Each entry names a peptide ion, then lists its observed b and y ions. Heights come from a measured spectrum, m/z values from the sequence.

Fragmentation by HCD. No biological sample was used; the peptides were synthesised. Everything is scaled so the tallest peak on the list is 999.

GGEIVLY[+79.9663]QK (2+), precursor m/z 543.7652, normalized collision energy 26
- m/z 115.050, abundance 120, label b2
- m/z 147.113, abundance 20, label y1
- m/z 244.093, abundance 509, label b3
- m/z 275.171, abundance 50, label y2
- m/z 357.177, abundance 270, label b4
- m/z 365.680, abundance 40, label y5^2
- m/z 422.222, abundance 40, label y6^2
- m/z 456.245, abundance 140, label b5
- m/z 518.201, abundance 340, label y3
- m/z 569.329, abundance 40, label b6
- m/z 631.285, abundance 739, label y4
- m/z 730.354, abundance 999, label y5
- m/z 843.438, abundance 260, label y6

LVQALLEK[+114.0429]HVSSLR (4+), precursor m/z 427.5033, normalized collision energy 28
- m/z 175.119, abundance 130, label y1
- m/z 213.160, abundance 250, label b2
- m/z 288.203, abundance 10, label y2
- m/z 314.182, abundance 20, label y7^3
- m/z 341.218, abundance 230, label b3
- m/z 349.701, abundance 100, label y6^2
- m/z 375.235, abundance 90, label y3
- m/z 394.891, abundance 80, label y9^3
- m/z 412.255, abundance 280, label b4
- m/z 432.586, abundance 70, label y10^3
- m/z 456.265, abundance 40, label y11^3
- m/z 462.267, abundance 569, label y4
- m/z 470.770, abundance 410, label y7^2
- m/z 473.937, abundance 140, label b12^3
- m/z 498.951, abundance 30, label y12^3
- m/z 525.340, abundance 90, label b5
- m/z 531.974, abundance 90, label y13^3
- m/z 535.291, abundance 619, label y8^2
- m/z 561.336, abundance 300, label y5
- m/z 573.835, abundance 50, label b9^2
- m/z 591.833, abundance 999, label y9^2
- m/z 648.375, abundance 400, label y10^2
- m/z 683.894, abundance 659, label y11^2
- m/z 698.394, abundance 270, label y6
- m/z 747.923, abundance 50, label y12^2
- m/z 940.532, abundance 40, label y7
- m/z 1069.575, abundance 20, label y8

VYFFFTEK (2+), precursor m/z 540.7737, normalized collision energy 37
- m/z 147.113, abundance 350, label y1
- m/z 263.139, abundance 440, label b2
- m/z 276.155, abundance 350, label y2
- m/z 377.203, abundance 999, label y3
- m/z 410.207, abundance 20, label b3
- m/z 524.271, abundance 749, label y4
- m/z 671.340, abundance 599, label y5
- m/z 818.408, abundance 829, label y6
- m/z 981.472, abundance 210, label y7

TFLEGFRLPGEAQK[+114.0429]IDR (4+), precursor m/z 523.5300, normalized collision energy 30
- m/z 175.119, abundance 210, label y1
- m/z 249.123, abundance 490, label b2
- m/z 290.146, abundance 110, label y2
- m/z 323.188, abundance 60, label y4^2
- m/z 362.207, abundance 60, label b3
- m/z 387.217, abundance 40, label y5^2
- m/z 403.230, abundance 330, label y3
- m/z 414.226, abundance 30, label y10^3
- m/z 422.735, abundance 160, label y6^2
- m/z 491.250, abundance 30, label b4
- m/z 515.283, abundance 50, label y12^3
- m/z 534.290, abundance 90, label y13^3
- m/z 564.294, abundance 90, label y9^2
- m/z 577.304, abundance 240, label y14^3
- m/z 614.999, abundance 340, label y15^3
- m/z 645.368, abundance 360, label y4
- m/z 772.421, abundance 130, label y12^2
- m/z 773.426, abundance 200, label y5
- m/z 800.931, abundance 999, label y13^2
- m/z 844.464, abundance 80, label y6
- m/z 865.453, abundance 819, label y14^2
- m/z 921.995, abundance 60, label y15^2
- m/z 964.525, abundance 40, label b8
- m/z 1030.528, abundance 30, label y8

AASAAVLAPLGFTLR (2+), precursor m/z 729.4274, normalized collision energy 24
- m/z 143.081, abundance 20, label b2
- m/z 175.119, abundance 10, label y1
- m/z 230.114, abundance 60, label b3
- m/z 301.151, abundance 100, label b4
- m/z 372.188, abundance 300, label b5
- m/z 389.251, abundance 30, label y3
- m/z 471.256, abundance 330, label b6
- m/z 536.319, abundance 20, label y4
- m/z 584.340, abundance 270, label b7
- m/z 593.341, abundance 40, label y5
- m/z 655.377, abundance 200, label b8
- m/z 803.477, abundance 999, label y7
- m/z 874.515, abundance 689, label y8
- m/z 987.599, abundance 639, label y9
- m/z 1086.667, abundance 230, label y10
- m/z 1157.704, abundance 100, label y11

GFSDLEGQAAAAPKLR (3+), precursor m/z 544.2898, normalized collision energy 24
- m/z 205.097, abundance 220, label b2
- m/z 292.129, abundance 60, label b3
- m/z 328.216, abundance 10, label y6^2
- m/z 399.253, abundance 10, label y8^2
- m/z 407.156, abundance 50, label b4
- m/z 463.283, abundance 10, label y9^2
- m/z 491.793, abundance 300, label y10^2
- m/z 513.351, abundance 60, label y4
- m/z 520.240, abundance 40, label b5
- m/z 556.315, abundance 350, label y11^2
- m/z 584.388, abundance 50, label y5
- m/z 612.857, abundance 270, label y12^2
- m/z 655.425, abundance 80, label y6
- m/z 670.370, abundance 260, label y13^2
- m/z 713.886, abundance 999, label y14^2
- m/z 726.462, abundance 60, label y7
- m/z 797.499, abundance 70, label y8

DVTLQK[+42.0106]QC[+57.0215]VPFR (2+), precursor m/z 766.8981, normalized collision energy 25
- m/z 175.119, abundance 40, label y1
- m/z 215.103, abundance 50, label b2
- m/z 316.150, abundance 170, label b3
- m/z 322.187, abundance 20, label y2
- m/z 419.240, abundance 999, label y3
- m/z 429.234, abundance 50, label b4
- m/z 488.755, abundance 40, label y7^2
- m/z 518.309, abundance 130, label y4
- m/z 552.785, abundance 140, label y8^2
- m/z 557.293, abundance 50, label b5
- m/z 609.327, abundance 110, label y9^2
- m/z 659.850, abundance 190, label y10^2
- m/z 678.339, abundance 150, label y5
- m/z 709.385, abundance 40, label y11^2
- m/z 727.398, abundance 110, label b6
- m/z 806.398, abundance 270, label y6
- m/z 855.457, abundance 50, label b7
- m/z 976.503, abundance 370, label y7
- m/z 1015.488, abundance 80, label b8
- m/z 1104.562, abundance 330, label y8
- m/z 1114.556, abundance 170, label b9
- m/z 1217.646, abundance 80, label y9
- m/z 1318.694, abundance 70, label y10